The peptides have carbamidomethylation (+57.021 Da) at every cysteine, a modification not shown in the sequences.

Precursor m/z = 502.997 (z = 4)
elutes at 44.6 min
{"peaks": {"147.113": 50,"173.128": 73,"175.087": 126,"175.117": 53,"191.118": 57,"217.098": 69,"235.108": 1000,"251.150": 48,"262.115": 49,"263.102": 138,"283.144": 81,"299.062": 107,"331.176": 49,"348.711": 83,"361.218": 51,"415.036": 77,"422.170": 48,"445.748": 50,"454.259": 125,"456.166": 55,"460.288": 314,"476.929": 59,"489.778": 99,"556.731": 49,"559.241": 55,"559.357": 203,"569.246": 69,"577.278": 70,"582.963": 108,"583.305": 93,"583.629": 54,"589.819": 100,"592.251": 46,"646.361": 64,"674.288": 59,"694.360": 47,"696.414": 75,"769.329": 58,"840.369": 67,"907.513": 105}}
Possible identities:
1. DFASCHLAQ(deam)APNHVVVSR - 95%
Molecular formula: C86H133N27O27S; Theoretical neutral mass: 2007.9585 Da; Cleavages seen: 11 of 17; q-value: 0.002; Precursor neutral mass: 2007.959 Da; Order not fixed by the main ion series: D1-F2, A3-C5, A8-Q9, P11-N12, V16-S17
Explained peaks:
y1 175.117
y3 361.218
y4 460.288
y5 559.357
y6 696.414
y6++ 348.711
y8 907.513
y8++ 454.259
y9++ 489.778
y11++ 589.819
y12++ 646.361
y13+++ 476.929
y16+++ 582.963
b2 263.102
y8-NH3++ 445.748
a2 235.108
int HL 251.150
int ASCH 456.166

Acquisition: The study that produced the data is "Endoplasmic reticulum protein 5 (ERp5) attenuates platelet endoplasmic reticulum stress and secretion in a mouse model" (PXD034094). The sample comes from Mus musculus. The sample: genotype: wild type; material: platelet releasate; treatment: thrombin 0.5 U/ml; time: 5 min; sex: male. The digesting enzyme was trypsin. Tandem mass spectra were obtained on Q Exactive HF by means of HCD fragmentation.